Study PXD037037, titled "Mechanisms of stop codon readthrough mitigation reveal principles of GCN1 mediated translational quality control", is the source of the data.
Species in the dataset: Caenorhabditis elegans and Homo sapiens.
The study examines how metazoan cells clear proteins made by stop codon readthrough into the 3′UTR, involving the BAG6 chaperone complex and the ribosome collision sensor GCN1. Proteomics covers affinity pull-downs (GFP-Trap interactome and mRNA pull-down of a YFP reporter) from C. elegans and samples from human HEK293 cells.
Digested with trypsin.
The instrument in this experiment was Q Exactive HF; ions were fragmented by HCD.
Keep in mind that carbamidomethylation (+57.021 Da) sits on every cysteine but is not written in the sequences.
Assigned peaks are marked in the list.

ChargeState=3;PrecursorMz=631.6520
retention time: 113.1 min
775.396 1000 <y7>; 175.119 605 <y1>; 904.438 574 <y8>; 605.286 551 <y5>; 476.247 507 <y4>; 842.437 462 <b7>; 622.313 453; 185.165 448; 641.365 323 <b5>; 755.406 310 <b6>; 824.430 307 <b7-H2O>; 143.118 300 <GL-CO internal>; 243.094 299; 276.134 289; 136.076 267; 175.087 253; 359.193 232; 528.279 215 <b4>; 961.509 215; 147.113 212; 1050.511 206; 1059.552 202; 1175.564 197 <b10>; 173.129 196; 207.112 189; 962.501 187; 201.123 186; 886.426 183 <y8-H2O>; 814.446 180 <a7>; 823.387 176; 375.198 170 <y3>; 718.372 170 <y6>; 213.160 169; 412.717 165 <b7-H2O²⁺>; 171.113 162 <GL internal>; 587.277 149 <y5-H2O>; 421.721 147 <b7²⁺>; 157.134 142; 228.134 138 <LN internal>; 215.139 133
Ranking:
1. ERELLNSFEGLETAER, probability 0.99
PTMs: none
Molecular formula: C80H129N23O30
Theoretical neutral mass: 1891.9276 Da
Intensity explained: 60%
Bond coverage: 11 of 15
Organism: Caenorhabditis elegans
Measured neutral mass: 1891.934 Da
Residues the ladder does not order: E1-L4, A14-E15